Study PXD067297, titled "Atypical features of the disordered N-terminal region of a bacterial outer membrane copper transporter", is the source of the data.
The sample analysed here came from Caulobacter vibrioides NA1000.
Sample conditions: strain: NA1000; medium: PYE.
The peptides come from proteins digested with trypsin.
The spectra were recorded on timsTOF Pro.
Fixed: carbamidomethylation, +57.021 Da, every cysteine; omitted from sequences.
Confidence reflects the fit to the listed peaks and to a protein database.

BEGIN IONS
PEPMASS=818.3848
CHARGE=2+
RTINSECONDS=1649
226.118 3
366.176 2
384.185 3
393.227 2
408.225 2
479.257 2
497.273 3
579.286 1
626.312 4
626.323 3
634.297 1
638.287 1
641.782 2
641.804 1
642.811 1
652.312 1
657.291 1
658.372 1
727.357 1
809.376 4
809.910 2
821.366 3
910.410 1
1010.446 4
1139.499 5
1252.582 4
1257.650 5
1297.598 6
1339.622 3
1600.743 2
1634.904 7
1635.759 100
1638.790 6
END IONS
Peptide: PGAASLETSENADAFR, high, 99%
Elemental formula: C68H106N20O27
Theoretical neutral mass: 1634.7536 Da
Mass error: +0.9 ppm
Bonds covered: 8 of 15
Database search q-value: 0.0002
Organism: Caulobacter vibrioides
Observed mass: 1634.755 Da
Residues whose order the peaks leave open: P1-A3, S9-N11, A12-D13, A14-R16
Labelled peaks: b3 226.118 | b5-H2O 366.176 | b5 384.185 | y3 393.227 | b6-H2O 479.257 | b6 497.273 | y5 579.286 | b7 626.312 | b8 727.357 | parent-H2O²⁺ 809.376 | y9 1010.446 | y10 1139.499 | y11 1252.582 | y12 1339.622 | parent 1635.759